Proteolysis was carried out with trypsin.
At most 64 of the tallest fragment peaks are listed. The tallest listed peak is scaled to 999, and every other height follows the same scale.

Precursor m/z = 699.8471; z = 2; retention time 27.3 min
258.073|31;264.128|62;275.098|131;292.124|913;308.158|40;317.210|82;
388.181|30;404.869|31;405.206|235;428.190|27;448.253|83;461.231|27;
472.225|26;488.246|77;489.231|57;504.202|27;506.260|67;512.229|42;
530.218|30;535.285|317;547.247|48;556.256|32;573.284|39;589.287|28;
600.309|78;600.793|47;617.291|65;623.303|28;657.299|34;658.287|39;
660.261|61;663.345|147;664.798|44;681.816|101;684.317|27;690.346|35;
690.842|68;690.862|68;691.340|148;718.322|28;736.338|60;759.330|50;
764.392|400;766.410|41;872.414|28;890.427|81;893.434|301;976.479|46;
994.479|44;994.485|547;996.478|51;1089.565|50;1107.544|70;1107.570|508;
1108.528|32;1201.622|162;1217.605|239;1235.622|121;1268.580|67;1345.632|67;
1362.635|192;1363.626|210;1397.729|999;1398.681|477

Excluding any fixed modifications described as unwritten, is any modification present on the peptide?
None.

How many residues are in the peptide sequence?
Peptide length = 12 residues.

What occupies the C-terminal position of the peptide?
Lysine (K)

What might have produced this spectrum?
YQLTETQSMVAK [very strong]

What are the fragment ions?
[(264.128, "a2"), (275.098, "b2-NH3"), (292.124, "b2"), (317.210, "y3"), (388.181, "b3-NH3"), (405.206, "b3"), (448.253, "y4"), (488.246, "b4-H2O"), (489.231, "b4-NH3"), (506.260, "b4"), (535.285, "y5"), (617.291, "b5-H2O"), (663.345, "y6"), (690.842, "prec-H2O++"), (691.340, "prec-NH3++"), (718.322, "b6-H2O"), (736.338, "b6"), (764.392, "y7"), (893.434, "y8"), (976.479, "y9-H2O"), (994.485, "y9"), (1089.565, "y10-H2O"), (1107.570, "y10"), (1217.605, "y11-H2O"), (1235.622, "y11"), (1398.681, "prec")]

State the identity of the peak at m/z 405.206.
Peak at m/z 405.206, assigned b3: the first 3 residues (YQL), charge 1+.

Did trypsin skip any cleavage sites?
The peptide contains none.

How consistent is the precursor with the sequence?
The calculated value is m/z 699.8503, and the resulting error is -4.6 ppm.

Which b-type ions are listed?
b2, b3, b4 and b6.